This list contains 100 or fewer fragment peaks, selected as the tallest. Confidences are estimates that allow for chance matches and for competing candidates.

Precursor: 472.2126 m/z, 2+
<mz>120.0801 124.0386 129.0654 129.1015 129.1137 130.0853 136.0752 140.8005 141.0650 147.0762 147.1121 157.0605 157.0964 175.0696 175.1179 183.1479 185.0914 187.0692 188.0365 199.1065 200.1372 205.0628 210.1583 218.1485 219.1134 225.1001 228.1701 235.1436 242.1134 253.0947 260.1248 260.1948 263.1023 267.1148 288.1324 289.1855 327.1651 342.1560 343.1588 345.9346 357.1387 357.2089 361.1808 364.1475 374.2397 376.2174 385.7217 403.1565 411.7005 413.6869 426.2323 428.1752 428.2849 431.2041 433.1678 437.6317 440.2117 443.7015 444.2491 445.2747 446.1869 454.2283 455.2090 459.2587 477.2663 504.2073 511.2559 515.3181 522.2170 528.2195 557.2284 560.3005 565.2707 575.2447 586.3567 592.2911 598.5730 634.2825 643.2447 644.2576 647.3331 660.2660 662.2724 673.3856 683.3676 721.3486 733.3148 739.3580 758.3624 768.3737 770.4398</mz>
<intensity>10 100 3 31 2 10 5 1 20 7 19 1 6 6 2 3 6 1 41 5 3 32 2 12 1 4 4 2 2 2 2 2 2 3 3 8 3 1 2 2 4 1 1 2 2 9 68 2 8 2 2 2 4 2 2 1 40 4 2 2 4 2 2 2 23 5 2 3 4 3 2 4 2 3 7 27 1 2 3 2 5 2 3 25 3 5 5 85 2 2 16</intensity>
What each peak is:
m/z 739.3580: y7
m/z 440.2117: parent-CH4SO^2
m/z 205.0628: b2
m/z 129.1015: y1-H2O
m/z 592.2911: y6
m/z 477.2663: y5
m/z 141.0650: b2-CH4SO
m/z 147.1121: y1
m/z 218.1485: y2
m/z 130.0853: y1-NH3
m/z 120.0801: imm F
m/z 376.2174: y4
m/z 411.7005: y8-CH4SO^2
m/z 289.1855: y3
m/z 504.2073: b5-CH4SO
m/z 721.3486: y7-H2O
m/z 733.3148: b8-CH4SO
m/z 443.7015: y8^2
m/z 662.2724: b7-CH4SO
m/z 288.1324: y6-NH3^2
m/z 200.1372: y2-H2O
m/z 364.1475: FDT internal
m/z 403.1565: b4-CH4SO
m/z 459.2587: y5-H2O
m/z 242.1134: TSA-H2O internal
m/z 260.1248: TSA internal
m/z 361.1808: y7-H2O^2
Assignment: GM[Oxidation]FDTSAAK
Reliability: very high
Mass error: -1.1 ppm
Explained intensity: 47%
Cleavages seen: 8 of 8
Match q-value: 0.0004
Neutral mass: 942.411 Da
Residues whose order the peaks leave open: none

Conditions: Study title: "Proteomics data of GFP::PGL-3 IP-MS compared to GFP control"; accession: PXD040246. Source species: Caenorhabditis elegans. Protease used: trypsin. Spectra were recorded on Orbitrap Exploris 480 using HCD fragmentation.